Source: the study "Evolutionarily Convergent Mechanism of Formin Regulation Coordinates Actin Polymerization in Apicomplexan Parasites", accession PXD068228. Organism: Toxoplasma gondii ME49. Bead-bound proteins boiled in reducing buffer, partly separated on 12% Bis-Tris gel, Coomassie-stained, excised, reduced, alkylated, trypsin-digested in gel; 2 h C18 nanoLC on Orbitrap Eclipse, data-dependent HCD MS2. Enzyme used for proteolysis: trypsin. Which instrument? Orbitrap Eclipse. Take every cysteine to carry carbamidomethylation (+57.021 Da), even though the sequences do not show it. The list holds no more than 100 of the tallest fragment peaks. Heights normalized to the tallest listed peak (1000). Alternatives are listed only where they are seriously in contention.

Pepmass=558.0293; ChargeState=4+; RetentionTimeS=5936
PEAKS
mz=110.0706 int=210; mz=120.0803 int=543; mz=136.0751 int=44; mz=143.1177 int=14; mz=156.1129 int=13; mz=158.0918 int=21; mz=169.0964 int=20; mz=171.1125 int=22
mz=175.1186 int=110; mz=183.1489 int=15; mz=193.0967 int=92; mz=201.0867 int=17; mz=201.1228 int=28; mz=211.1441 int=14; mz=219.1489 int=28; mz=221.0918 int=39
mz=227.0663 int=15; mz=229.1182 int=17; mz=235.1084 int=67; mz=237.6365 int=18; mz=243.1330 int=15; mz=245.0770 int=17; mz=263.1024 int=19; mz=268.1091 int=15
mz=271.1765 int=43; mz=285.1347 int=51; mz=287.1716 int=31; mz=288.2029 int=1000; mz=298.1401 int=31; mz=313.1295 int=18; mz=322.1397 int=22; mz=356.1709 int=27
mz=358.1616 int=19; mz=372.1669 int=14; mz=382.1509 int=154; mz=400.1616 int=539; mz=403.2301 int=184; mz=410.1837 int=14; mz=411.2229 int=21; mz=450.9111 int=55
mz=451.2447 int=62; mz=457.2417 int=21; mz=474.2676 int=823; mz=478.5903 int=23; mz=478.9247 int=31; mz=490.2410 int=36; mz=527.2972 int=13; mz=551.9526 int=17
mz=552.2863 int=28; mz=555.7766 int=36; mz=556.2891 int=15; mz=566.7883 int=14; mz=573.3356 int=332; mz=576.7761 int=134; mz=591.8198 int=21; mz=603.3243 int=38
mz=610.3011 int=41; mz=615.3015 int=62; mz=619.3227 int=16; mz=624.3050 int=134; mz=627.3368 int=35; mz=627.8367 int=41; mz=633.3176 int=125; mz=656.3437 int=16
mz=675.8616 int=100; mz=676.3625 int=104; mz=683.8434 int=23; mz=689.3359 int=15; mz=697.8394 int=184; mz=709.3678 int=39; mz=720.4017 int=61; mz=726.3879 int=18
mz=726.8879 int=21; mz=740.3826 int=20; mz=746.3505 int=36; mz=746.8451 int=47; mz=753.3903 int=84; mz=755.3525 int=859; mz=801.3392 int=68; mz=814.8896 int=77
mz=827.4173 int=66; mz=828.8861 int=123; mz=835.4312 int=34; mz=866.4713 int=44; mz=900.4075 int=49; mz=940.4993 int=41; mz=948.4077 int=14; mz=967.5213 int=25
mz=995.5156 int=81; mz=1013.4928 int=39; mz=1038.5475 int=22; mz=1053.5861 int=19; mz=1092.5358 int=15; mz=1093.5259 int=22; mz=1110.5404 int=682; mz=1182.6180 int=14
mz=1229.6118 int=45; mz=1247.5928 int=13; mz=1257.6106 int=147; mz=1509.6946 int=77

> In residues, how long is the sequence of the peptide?
The peptide has 19 residues.

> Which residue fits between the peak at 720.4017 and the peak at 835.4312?
Gap of 115.0295 observed, consistent with residue mass 115.0269 for aspartate (D).

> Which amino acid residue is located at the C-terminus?
Arginine [R].

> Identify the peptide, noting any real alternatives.
DFHPLVGRDDLEDFVADLR (prob. 0.99)

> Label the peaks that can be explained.
110.0706	imm(H)
120.0803	imm(F)
143.1177	int VA-CO
158.0918	y1-NH3
171.1125	int VA
175.1186	y1
183.1489	int PL-CO
201.1228	int DL-CO
211.1441	int PL
227.0663	int ED-H2O
229.1182	int DL
235.1084	a2
237.6365	y4²⁺
243.1330	int LE
245.0770	int ED
263.1024	b2
271.1765	y2-NH3
285.1347	int FH
287.1716	y5²⁺
288.2029	y2
358.1616	int DLE
372.1669	a3
382.1509	b3-H2O
400.1616	b3
403.2301	y3
457.2417	y4-NH3
474.2676	y4
573.3356	y5
576.7761	b10²⁺
610.3011	b5
633.3176	b11²⁺
656.3437	y17³⁺
697.8394	b12²⁺
709.3678	b6
720.4017	y6
746.3505	b13-H2O²⁺
746.8451	b13-NH3²⁺
755.3525	b13²⁺
828.8861	b14²⁺
835.4312	y7
1509.6946	b13

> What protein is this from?
Vacuolar transporter chaperone complex subunit 2 (vtc2, A0A125YS36), residues 762 to 780.

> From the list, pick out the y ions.
y1, y2, y3, y4, y5, y6, y7 and y17.

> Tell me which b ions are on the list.
b2, b3, b5, b6, b10, b11, b12, b13 and b14.

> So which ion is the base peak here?
It is y2 at m/z 288.2029: the last 2 residues (LR), charge 1+.